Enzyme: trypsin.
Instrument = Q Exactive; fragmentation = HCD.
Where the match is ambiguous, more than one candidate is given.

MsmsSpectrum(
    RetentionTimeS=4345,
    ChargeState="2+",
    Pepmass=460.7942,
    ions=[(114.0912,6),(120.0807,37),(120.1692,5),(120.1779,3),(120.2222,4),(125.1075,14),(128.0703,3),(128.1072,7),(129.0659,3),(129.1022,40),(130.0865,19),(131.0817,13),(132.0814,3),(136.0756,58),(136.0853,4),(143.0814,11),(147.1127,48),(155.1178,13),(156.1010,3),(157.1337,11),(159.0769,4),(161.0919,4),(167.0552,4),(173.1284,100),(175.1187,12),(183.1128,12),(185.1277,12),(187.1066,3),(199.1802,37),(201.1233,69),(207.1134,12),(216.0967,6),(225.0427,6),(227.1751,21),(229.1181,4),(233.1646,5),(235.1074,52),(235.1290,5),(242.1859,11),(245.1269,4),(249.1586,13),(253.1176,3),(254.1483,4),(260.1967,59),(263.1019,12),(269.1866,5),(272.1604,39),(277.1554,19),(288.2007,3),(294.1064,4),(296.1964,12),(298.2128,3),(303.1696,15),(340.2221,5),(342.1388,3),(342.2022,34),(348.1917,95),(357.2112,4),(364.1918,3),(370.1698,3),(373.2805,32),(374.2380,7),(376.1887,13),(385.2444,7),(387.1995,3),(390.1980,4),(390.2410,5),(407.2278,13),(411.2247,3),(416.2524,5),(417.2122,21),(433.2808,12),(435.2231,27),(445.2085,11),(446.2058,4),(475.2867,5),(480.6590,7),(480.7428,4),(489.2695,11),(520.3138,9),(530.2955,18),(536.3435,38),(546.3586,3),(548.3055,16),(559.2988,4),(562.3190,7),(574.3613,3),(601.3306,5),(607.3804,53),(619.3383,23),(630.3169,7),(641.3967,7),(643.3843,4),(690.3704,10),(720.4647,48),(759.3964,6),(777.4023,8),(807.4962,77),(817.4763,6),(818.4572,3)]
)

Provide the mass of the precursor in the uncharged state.
Mass (neutral) 919.574 Da, computed as (m/z − 1.00728) × 2.

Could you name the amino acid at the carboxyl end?
Lysine [K].

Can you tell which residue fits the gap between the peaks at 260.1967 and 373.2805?
With a residue mass of 113.0841, leucine or isoleucine (L/I) matches the gap of 113.0838.

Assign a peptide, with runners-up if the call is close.
  LSLAYLLK (99%)

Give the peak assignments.
129.1022 y1-H2O | 130.0865 y1-NH3 | 136.0756 Y immonium | 147.1127 y1 | 157.1337 internal-LA-CO | 173.1284 a2 | 183.1128 b2-H2O | 185.1277 internal-LA | 199.1802 internal-LL-CO | 201.1233 b2 | 207.1134 internal-AY-CO | 227.1751 internal-LL | 235.1074 internal-AY | 242.1859 y2-H2O | 249.1586 internal-YL-CO | 254.1483 internal-SLA-H2O | 260.1967 y2 | 272.1604 internal-SLA | 277.1554 internal-YL | 296.1964 b3-H2O | 348.1917 internal-LAY | 373.2805 y3 | 385.2444 b4 | 390.2410 internal-YLL | 435.2231 internal-SLAY | 520.3138 a5 | 530.2955 b5-H2O | 536.3435 y4 | 548.3055 b5 | 607.3804 y5 | 643.3843 b6-H2O | 720.4647 y6 | 807.4962 y7